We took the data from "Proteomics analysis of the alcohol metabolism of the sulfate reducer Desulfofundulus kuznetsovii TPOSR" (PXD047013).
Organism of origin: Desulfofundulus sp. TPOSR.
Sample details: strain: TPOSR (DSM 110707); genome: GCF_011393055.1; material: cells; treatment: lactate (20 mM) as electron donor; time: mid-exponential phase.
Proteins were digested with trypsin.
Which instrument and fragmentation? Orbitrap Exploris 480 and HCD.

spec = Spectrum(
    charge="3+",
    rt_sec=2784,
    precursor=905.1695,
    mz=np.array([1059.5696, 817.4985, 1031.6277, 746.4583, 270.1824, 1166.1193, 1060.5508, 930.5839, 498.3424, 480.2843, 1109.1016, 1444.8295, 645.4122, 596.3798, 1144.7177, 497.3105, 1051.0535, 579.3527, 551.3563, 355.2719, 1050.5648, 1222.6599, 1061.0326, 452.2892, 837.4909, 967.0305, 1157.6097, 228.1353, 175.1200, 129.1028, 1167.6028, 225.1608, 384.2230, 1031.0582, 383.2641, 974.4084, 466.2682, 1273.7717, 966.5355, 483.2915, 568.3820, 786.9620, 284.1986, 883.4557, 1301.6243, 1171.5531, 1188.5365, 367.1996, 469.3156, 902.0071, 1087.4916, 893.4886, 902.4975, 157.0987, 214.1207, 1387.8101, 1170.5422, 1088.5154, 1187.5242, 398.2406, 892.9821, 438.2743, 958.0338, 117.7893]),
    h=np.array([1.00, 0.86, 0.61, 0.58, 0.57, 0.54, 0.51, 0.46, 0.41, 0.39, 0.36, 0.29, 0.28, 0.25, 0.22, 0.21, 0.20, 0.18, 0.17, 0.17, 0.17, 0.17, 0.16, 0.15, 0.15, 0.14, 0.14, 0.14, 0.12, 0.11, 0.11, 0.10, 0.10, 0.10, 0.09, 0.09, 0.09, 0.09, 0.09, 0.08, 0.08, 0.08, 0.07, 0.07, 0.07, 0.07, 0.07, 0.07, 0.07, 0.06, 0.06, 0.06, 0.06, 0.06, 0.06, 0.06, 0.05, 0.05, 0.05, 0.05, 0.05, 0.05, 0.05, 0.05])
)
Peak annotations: 175.1200 = y1, 498.3424 = y4, 645.4122 = y5, 746.4583 = y6, 817.4985 = y7, 930.5839 = y8, 1031.6277 = y9, 1144.7177 = y10, 1273.7717 = y11, 1387.8101 = y12, 1444.8295 = y13, 786.9620 = y14^2, 837.4909 = y15^2, 902.0071 = y16^2, 966.5355 = y17^2, 1031.0582 = y18^2, 1059.5696 = y19^2, 1109.1016 = y20^2, 1166.1193 = y21^2, 1222.6599 = y22^2, 157.0987 = b2, 270.1824 = b3, 383.2641 = b4, 497.3105 = b5, 596.3798 = b6, 958.0338 = y17-17^2, 1050.5648 = y19-18^2, 1051.0535 = y19-17^2, 1157.6097 = y21-17^2, 480.2843 = b5-17, 579.3527 = b6-17, 893.4886 = b9-18, 883.4557 = b17-18^2, 129.1028 = a2, 355.2719 = a4, 469.3156 = a5, 568.3820 = a6, 214.1207 = internal NV, 228.1353 = internal LN, 284.1986 = internal GLL, 398.2406 = internal GLLN, 967.0305 = y17^2 M+1
Top candidate: VGLLNVGEEETKGNELTLATFPLLR 0.99
Modifications: none
Chemical formula: C121H201N31O39
Calculated monoisotopic mass: 2712.4698 Da
Bond coverage: 21 of 24
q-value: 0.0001
Order taken from the database: V1-G2, P22-L24